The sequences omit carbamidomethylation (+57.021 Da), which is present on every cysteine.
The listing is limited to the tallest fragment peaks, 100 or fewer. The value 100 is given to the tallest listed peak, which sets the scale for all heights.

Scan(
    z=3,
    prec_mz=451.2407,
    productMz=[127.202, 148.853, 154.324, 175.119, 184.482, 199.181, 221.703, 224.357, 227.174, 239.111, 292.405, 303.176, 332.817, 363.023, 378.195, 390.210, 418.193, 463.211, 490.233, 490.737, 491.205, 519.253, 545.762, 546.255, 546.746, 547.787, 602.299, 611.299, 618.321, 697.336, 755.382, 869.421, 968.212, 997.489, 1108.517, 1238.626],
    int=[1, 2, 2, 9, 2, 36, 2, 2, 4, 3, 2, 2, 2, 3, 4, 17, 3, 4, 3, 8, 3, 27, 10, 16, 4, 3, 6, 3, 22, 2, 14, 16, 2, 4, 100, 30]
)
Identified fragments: 175.119: y(1) | 303.176: y(2) | 390.210: y(3) | 519.253: y(4) | 618.321: y(5) | 755.382: y(6) | 378.195: y(6)^2 | 869.421: y(7) | 997.489: y(8) | 1238.626: y(10) | 227.174: b(2) | 490.737: y(8)-NH3^2 | 1108.517: y(9)-NH3 | 611.299: y(10)-NH3^2 | 199.181: a(2)
Candidate sequences: {"LLQQNHVESQR": "near certain, 99%"}
Mods: none
Molecular formula: C56H94N20O19
Bond coverage: 10 of 10
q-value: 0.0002
Observed mass: 1350.700 Da

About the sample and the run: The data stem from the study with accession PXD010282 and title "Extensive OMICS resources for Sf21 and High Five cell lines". The study covers Spodoptera frugiperda and Trichoplusia ni. Recorded for this sample: strain: High Five; material: cells; extract: tryptic peptides, high pH reversed-phase prefractionated; method: MaxQuant Andromeda peak list, HCD FTMS. Enzymatic digestion was performed using trypsin. Note that fragments of known charge are reported as if singly charged.